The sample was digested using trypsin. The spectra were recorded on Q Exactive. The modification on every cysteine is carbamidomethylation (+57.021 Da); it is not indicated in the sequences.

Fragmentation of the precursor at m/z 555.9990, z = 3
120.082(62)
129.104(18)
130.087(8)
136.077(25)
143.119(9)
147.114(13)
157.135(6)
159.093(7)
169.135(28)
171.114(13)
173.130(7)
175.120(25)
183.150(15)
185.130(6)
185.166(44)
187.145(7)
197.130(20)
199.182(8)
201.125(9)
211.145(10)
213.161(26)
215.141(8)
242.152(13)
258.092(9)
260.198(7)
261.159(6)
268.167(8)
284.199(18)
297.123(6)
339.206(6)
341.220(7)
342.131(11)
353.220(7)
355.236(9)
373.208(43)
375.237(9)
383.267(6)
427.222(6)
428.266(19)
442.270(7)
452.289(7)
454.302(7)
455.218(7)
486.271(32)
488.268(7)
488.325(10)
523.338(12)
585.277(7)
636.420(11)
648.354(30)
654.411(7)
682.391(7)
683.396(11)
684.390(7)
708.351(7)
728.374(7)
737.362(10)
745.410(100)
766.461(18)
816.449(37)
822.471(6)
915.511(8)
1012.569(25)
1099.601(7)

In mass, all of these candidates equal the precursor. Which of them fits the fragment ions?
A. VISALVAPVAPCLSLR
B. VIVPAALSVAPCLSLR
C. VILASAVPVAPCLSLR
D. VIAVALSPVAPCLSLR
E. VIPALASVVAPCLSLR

D fits best. Matched b and y ions per candidate: 11 for A, 9 for B, 11 for C, 14 for D and 9 for E.

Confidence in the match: 0.99
Peak assignments:
y6	745.41
a2	185.17
y6++	373.21
y7	816.45
y5	648.35
int(PV-CO)	169.14
b2	213.16
y1	175.12
y9	1012.57
int(PV)	197.13
b3	284.20
int(AV)	171.11
int(AVA)	242.15
b7-H2O	636.42
y4	488.33
int(IAVA)	355.24
int(AV-CO)	143.12
y3	375.24
int(LS)	201.13
int(PC)	258.09
y8	915.51
int(PVA)	268.17
y6-NH3	728.37
b5	454.30
y10	1099.60
int(LS-CO)	173.13
int(IA-CO)	157.14
int(IA)	185.13
b4	383.27